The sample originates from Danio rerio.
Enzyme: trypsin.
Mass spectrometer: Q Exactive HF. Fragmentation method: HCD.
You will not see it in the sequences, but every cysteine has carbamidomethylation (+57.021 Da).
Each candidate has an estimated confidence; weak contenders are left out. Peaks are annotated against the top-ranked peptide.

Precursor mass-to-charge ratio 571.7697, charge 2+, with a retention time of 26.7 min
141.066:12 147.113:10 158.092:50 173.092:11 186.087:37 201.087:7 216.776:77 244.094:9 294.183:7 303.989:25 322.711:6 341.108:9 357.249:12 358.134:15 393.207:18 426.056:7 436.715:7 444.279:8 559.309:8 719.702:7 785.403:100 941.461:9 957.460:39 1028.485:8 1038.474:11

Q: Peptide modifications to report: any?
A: None to report.

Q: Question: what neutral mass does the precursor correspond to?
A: The calculation (m/z − 1.00728) × 2 returns 1141.525 Da.

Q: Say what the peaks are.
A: 147.113: y1 +K, 357.249: y3 +PI, 444.279: y4 +S, 559.309: y5 +D, 785.403: y7 +PE, 393.207: y7++, 957.460: y9 +GD, 1028.485: y10 +A, 186.087: b2 +NA, 358.134: b4 +GD, 341.108: b4-NH3, 158.092: a2, 244.094: internal-AGD

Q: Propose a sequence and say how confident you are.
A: NAGDPEDSPIK
Assignment confidence: 99%
Alternatives: none close

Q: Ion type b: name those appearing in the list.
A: b2 and b4.

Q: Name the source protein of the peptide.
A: Olfactory marker protein a (ompa, Q4QRD6), residues 102 to 112.

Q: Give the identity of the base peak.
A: That's y7 at m/z 785.403, in other words the last 7 residues (PEDSPIK), charge 1+.

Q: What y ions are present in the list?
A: y1, y3, y4, y5, y7, y9 and y10.